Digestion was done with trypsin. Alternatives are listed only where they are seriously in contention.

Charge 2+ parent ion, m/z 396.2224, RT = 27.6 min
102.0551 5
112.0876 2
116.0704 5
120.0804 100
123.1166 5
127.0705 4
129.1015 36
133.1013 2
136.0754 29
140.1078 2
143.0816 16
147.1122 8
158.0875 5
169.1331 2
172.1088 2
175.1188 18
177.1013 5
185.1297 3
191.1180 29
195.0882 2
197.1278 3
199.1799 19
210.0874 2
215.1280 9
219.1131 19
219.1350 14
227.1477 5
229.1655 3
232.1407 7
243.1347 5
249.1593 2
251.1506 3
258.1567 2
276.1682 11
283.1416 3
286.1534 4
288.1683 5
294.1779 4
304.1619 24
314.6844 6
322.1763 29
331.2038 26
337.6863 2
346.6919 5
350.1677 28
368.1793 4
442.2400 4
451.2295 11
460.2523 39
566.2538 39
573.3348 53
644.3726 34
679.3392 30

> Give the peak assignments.
175.1188,y1 +R
232.1407,y2 +G
460.2523,y4 +EV
573.3348,y5 +I
644.3726,y6 +A
219.1131,b2 +FA
442.2400,y4-H2O
191.1180,a2
185.1297,internal AI
243.1347,internal IE
102.0551,immonium E
112.0876,immonium R-NH3
120.0804,immonium F

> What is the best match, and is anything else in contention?
FAIEVGR
P(correct): 0.95